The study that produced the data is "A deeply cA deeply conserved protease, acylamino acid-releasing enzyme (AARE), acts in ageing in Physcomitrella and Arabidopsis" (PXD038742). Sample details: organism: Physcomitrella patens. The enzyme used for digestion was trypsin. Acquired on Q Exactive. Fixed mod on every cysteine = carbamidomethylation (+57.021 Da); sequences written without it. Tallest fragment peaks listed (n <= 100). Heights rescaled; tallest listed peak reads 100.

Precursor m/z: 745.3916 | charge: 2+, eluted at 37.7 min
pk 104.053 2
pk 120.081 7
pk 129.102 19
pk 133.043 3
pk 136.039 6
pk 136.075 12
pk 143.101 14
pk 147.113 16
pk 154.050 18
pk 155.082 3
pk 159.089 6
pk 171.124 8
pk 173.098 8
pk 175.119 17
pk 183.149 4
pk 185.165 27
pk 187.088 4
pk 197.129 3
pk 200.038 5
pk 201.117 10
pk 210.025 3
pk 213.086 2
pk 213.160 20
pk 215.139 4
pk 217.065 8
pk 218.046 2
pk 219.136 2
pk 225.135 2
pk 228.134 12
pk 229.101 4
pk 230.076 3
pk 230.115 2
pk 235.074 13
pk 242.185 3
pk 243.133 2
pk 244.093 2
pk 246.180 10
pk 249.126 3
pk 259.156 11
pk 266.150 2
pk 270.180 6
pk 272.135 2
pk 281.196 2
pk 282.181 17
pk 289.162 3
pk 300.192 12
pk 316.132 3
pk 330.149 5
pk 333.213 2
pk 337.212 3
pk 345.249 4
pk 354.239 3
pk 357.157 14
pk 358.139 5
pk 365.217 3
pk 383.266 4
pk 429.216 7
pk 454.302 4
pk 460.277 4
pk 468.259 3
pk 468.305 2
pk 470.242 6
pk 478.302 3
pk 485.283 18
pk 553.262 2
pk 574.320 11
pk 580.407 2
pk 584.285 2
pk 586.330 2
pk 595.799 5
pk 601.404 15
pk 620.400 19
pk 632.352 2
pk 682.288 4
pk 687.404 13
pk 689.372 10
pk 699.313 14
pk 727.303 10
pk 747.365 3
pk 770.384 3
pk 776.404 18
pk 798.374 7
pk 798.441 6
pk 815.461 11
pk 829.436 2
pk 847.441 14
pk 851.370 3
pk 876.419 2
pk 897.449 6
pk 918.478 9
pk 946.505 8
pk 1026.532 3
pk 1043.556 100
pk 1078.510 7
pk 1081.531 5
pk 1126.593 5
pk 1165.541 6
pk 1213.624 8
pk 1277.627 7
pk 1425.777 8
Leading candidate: VLSM[Oxidation]PMQINDVVK (near certain, 99%)
Modifications: oxidation on M4
Chemical formula: C64H112N16O20S2
Mass error: +0.4 ppm
Protein match: Prolyl endopeptidase (LOC112289886, A0A2K1JRJ6)
Position in protein: 362-374
Measured neutral mass: 1488.769 Da
Order taken from the database: V1-L2
Identified fragments:
* 147.113 = y1
* 246.180 = y2
* 345.249 = y3
* 460.277 = y4
* 574.320 = y5
* 687.404 = y6
* 815.461 = y7
* 946.505 = y8
* 1043.556 = y9
* 595.799 = y10^2
* 1277.627 = y11
* 213.160 = b2
* 300.192 = b3
* 129.102 = y1-H2O
* 798.441 = y7-NH3
* 1026.532 = y9-NH3
* 1126.593 = y10-CH4SO
* 1213.624 = y11-CH4SO
* 282.181 = b3-H2O
* 429.216 = b4-H2O
* 1081.531 = b10-CH4SO
* 185.165 = a2
* 357.157 = int PMQ
* 470.242 = int PMQI
* 584.285 = int PMQIN
* 699.313 = int PMQIND
* 104.053 = immonium M